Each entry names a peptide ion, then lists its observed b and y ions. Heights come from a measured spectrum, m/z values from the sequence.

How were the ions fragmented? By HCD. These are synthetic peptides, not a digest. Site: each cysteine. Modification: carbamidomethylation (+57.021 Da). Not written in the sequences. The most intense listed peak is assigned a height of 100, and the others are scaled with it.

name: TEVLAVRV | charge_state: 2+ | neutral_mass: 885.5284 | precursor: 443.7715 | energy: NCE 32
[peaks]
118.09 1 y1
231.10 99 b2
274.19 6 y2
279.19 2 y5++
328.73 1 y6++
330.17 14 b3
373.26 11 y3
385.23 1 b7++
444.29 68 y4
514.29 1 b5
557.38 100 y5
656.45 89 y6
785.49 7 y7

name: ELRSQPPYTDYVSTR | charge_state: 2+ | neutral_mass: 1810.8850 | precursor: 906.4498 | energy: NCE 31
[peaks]
175.12 21 y1
243.13 2 b2
276.17 4 y2
363.20 6 y3
399.24 15 b3
462.27 3 y4
486.27 8 b4
551.26 3 y9++
594.29 5 b10++
599.79 19 y10++
614.33 29 b5
625.33 100 y5
675.82 4 b11++
711.38 2 b6
725.35 2 b12++
740.36 4 y6
785.39 5 y13++
841.41 4 y7
841.93 86 y14++
971.49 4 b8
1004.47 2 y8
1072.54 2 b9
1101.52 12 y9
1187.57 65 b10
1198.57 48 y10
1326.63 4 y11
1350.63 6 b11
1413.66 13 y12
1449.70 6 b12
1536.73 3 b13
1637.78 4 b14

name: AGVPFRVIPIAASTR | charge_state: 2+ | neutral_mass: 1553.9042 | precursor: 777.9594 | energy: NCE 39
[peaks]
129.07 4 b2
175.12 57 y1
228.13 9 b3
276.17 9 y2
325.19 5 b4
363.20 6 y3
364.22 3 b7++
420.76 5 b8++
434.24 7 y4
469.28 13 b9++
505.27 10 y5
542.34 5 y10++
561.35 2 b11++
615.87 1 y11++
618.36 5 y6
628.36 18 b6
664.40 16 y12++
713.93 2 y13++
715.41 100 y7
727.42 14 b7
742.44 1 y14++
828.49 33 y8
840.51 29 b8
927.56 30 y9
937.56 4 b9
1050.65 11 b10
1121.68 10 b11
1192.72 5 b12
1279.75 2 b13
1380.80 2 b14

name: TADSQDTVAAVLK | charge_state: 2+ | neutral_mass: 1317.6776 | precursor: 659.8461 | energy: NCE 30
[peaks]
147.11 100 y1
173.09 99 b2
260.20 46 y2
288.12 50 b3
375.15 22 b4
501.34 33 y5
701.46 22 y7
816.48 77 y8
944.54 33 y9
1031.57 44 y10
1146.60 67 y11

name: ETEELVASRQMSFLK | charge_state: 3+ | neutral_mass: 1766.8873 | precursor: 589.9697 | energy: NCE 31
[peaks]
147.11 50 y1
204.14 5 y3++
231.10 8 b2
260.20 22 y2
360.14 4 b3
498.77 19 y8++
534.29 91 y9++
572.29 6 b10++
583.82 100 y10++
640.36 73 y11++
704.88 55 y12++
769.41 46 y13++
819.93 6 y14++
1067.57 9 y9

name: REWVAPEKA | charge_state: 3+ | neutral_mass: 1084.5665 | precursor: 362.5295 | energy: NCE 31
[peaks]
218.15 60 y2
222.63 35 y4++
258.14 9 y5++
286.15 46 b2
286.15 46 b4++
347.19 11 y3
444.25 100 y4
472.23 86 b3
515.28 14 y5
571.30 70 b4